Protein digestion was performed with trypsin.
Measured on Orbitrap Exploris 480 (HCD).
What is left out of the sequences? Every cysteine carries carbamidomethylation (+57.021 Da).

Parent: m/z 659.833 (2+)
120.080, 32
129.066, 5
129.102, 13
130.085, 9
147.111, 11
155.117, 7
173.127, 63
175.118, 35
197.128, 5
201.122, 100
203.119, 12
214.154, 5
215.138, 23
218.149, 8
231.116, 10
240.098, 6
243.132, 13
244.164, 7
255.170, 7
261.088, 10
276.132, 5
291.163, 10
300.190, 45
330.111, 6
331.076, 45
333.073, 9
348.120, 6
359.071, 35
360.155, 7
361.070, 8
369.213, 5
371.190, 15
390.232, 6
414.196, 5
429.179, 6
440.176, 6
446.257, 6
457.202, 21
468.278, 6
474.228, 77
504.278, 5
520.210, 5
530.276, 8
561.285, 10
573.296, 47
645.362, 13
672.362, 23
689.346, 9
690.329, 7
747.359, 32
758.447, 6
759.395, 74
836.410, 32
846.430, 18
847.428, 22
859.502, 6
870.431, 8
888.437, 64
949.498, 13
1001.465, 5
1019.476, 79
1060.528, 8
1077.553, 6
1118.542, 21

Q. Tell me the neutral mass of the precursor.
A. By the relation M = (m/z − 1.00728) × 2, M is 1317.651 Da.

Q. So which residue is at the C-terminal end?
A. Arginine, symbol R.

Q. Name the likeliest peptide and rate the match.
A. SLVMESVVPSDR
How sure: 0.99

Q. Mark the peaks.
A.
173.127 → a2
175.118 → y1
197.128 → int VP
201.122 → b2
203.119 → int VM-CO
231.116 → int VM
261.088 → int ME
300.190 → b3
330.111 → int MES-H2O
348.120 → int MES
360.155 → int VME
457.202 → y4-NH3
474.228 → y4
573.296 → y5
672.362 → y6
759.395 → y7
870.431 → y8-H2O
888.437 → y8
1001.465 → y9-H2O
1019.476 → y9
1118.542 → y10

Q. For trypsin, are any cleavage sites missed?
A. No, none.

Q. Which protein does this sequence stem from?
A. Fibroblast growth factor receptor 3 (FGFR3, P22607), residues 212 to 223; number of other genes with the same peptide: 1.

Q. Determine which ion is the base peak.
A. At m/z 201.122 the ion is b2, which denotes the first 2 residues (SL), charge 1+.